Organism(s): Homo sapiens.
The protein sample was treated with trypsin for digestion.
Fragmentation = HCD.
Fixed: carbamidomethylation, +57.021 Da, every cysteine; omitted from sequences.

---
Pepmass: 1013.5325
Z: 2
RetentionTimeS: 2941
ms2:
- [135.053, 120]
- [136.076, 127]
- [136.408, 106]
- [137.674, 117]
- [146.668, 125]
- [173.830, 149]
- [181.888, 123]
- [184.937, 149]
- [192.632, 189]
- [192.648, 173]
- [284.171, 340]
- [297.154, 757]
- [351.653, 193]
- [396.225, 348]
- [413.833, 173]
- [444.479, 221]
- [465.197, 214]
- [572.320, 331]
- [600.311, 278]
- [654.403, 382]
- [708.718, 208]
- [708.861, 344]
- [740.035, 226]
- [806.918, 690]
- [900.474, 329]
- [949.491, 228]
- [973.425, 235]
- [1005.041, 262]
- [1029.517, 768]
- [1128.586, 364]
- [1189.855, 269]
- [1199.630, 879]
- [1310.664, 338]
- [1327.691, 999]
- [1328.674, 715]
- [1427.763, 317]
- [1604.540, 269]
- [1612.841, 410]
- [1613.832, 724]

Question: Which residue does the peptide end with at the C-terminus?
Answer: K (lysine).

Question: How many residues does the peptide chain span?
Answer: The peptide has 18 residues.

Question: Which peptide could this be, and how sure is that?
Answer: AGVSVWVQAVEMDRTLHK
Estimated probability: 99%
Not ruled out: nothing close

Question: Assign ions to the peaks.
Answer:
284.171	y2
297.154	b4-H2O
396.225	b5-H2O
572.320	a6
600.311	b6
654.403	y5
806.918	y13++
900.474	y7
949.491	y16++
1029.517	y8
1128.586	y9
1199.630	y10
1310.664	y11-NH3
1327.691	y11
1612.841	y13
1613.832	y13 isotope

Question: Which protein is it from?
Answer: START domain-containing protein 10 (STARD10, Q9Y365), residues 50 to 67.

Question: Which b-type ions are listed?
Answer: b6.

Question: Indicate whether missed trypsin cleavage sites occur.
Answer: 1 (after R14).